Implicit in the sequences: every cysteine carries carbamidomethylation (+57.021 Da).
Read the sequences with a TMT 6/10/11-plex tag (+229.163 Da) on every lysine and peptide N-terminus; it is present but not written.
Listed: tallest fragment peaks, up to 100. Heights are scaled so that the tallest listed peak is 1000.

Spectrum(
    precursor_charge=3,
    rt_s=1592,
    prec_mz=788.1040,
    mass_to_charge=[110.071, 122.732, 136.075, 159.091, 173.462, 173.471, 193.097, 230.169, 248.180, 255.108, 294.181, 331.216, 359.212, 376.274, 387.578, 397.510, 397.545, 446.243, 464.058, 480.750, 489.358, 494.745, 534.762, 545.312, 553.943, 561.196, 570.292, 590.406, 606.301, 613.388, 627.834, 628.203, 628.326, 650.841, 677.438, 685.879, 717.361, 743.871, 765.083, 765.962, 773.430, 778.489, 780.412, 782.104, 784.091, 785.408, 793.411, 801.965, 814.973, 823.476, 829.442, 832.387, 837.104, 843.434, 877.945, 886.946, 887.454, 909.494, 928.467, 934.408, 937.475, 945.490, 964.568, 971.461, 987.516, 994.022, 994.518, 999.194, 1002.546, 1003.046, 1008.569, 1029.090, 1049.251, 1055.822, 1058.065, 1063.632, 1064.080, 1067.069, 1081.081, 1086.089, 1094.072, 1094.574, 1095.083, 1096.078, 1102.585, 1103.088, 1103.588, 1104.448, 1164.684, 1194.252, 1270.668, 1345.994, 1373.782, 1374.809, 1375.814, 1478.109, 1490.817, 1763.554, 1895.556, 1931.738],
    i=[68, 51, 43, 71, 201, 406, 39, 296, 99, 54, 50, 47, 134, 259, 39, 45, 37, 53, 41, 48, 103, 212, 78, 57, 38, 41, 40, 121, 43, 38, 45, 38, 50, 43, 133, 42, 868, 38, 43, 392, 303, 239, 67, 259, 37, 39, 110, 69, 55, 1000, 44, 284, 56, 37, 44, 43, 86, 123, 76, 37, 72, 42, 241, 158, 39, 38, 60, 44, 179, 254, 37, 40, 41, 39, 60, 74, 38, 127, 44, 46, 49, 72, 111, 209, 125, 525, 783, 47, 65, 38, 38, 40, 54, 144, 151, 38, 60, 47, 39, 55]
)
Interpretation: ESVGDDRPLTVWTSTLK [confident]
Monoisotopic mass: 2361.2946 Da | Share of listed intensity explained: 54% | Source protein: fructose-2,6-bisphosphate 2-phosphatase (CTHT_0000660, G0RYV0) | Residues: 268-284 | Organism: Chaetomium thermophilum | Measured neutral mass: 2361.290 Da | Stretches of unproven order: G4-D5, P8-L9
Assignments: 823.476 [y12^2+]; 717.361 [b5]; 765.962 [y11^2+]; 230.169 [tag ion]; 832.387 [b6]; 376.274 [y1]; 782.104 [parent-H2O^3+]; 1003.046 [y16^2+ isotope]; 964.568 [y6]; 778.489 [y5]; 494.745 [b7^2+]; 1002.546 [y16^2+]; 971.461 [b7-NH3]; 1375.814 [y10 isotope]; 1374.809 [y10]; 359.212 [b1]; 677.438 [y4]; 909.494 [y14^2+]; 590.406 [y3]; 489.358 [y2]; 887.454 [b14^2+ isotope]; 534.762 [b8-NH3^2+]; 928.467 [b15-H2O^2+]; 1063.632 [y7]; 937.475 [b15^2+]; 159.091 [Imm-W]; 1164.684 [y8]; 994.518 [b16^2+ isotope]; 545.312 [b3]; 446.243 [b2]; 331.216 [a1]; 877.945 [b14-H2O^2+]; 886.946 [b14^2+]; 994.022 [b16^2+]; 843.434 [b13^2+]

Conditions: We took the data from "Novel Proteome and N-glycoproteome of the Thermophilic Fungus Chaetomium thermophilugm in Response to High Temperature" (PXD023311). The analysed material came from Thermochaetoides thermophila. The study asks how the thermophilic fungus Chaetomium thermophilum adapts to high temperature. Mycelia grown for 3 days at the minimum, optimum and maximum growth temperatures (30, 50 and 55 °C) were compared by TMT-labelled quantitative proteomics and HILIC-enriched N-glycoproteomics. Experimental condition: strain: CGMCC 3.17990; material: mycelium; medium: CCM medium; time: 3 days growth; temperature: 30, 50 and 55 °C mixed in one TMT set; fraction: 5. Cleaved with trypsin. Measured on Q Exactive Plus (HCD).